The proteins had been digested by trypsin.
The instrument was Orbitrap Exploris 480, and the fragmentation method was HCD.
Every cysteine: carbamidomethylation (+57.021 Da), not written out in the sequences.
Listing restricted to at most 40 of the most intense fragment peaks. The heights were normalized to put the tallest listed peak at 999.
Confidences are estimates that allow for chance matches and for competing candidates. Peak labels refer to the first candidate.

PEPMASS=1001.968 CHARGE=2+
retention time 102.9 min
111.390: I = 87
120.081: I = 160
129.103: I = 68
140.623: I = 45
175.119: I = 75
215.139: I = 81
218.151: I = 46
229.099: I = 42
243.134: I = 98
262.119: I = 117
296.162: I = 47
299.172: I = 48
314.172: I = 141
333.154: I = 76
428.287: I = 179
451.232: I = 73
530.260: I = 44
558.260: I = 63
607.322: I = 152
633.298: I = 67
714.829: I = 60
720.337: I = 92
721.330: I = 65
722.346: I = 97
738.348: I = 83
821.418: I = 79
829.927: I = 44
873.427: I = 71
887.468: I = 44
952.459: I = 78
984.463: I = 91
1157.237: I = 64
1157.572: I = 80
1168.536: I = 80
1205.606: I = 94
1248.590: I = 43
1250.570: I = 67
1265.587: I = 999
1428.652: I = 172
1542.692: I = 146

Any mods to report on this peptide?
Yes (deamidation on N12).

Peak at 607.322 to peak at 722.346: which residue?
The spacing comes out at 115.024. That corresponds to asparagine (N) with deamidation, residue mass 115.027.

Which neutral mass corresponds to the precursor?
The value is 2001.921 Da, the product of (m/z − 1.00728) and 2.

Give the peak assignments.
120.08 immonium F; 175.12 y1; 215.14 a2; 243.13 b2; 262.12 internal FN; 296.16 b3-18; 314.17 b3; 333.15 internal AFN; 451.23 y3; 558.26 b5-17; 607.32 y5; 633.30 y11^2+; 714.83 y12^2+; 720.34 b6-18; 722.35 y6; 738.35 b6; 821.42 y7; 952.46 y8; 1168.54 y10; 1265.59 y11; 1428.65 y12; 1542.69 y13

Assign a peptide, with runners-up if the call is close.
{"ELAFNYPSEMVN[+0.9840]GVFER": 0.99}

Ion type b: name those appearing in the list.
b2, b3 and b6.